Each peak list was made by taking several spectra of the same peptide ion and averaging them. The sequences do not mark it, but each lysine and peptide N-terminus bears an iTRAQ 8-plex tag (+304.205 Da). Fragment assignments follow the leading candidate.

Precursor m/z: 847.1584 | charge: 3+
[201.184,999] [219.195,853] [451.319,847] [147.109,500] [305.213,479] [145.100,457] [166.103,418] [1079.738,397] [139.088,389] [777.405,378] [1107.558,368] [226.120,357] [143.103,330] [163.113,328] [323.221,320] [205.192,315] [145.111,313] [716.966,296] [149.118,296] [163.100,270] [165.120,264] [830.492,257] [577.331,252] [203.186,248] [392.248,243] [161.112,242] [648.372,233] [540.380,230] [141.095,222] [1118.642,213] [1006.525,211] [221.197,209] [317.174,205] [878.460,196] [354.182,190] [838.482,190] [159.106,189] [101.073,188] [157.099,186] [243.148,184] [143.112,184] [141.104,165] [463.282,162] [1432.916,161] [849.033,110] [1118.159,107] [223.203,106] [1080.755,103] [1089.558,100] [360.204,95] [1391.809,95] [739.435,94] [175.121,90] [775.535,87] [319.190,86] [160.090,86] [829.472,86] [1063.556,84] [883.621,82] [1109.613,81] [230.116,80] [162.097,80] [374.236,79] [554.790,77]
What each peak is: 451.319 -> y1, 883.621 -> y2, 1079.738 -> y4, 540.380 -> y4^2, 1432.916 -> y7, 716.966 -> y7^2, 392.248 -> b1, 463.282 -> b2, 577.331 -> b3, 648.372 -> b4, 777.405 -> b5, 878.460 -> b6, 1006.525 -> b7, 1107.558 -> b8, 1089.558 -> b8-18, 354.182 -> PQQ internal, 101.073 -> imm(Q), 305.213 -> whole tag, 1080.755 -> y4 iso1
Proposed peptides: {"SANAETQTPQQPVKK": 0.99}
Elemental formula: C89[13C]21H187N30[15N]3O34 | Theoretical neutral mass: 2538.4534 Da | Explained intensity: 32% | Taxon: Escherichia coli | Residues the ladder does not order: P9-Q11, P12-V13

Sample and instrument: Species sampled: Escherichia coli. Fragmented by HCD.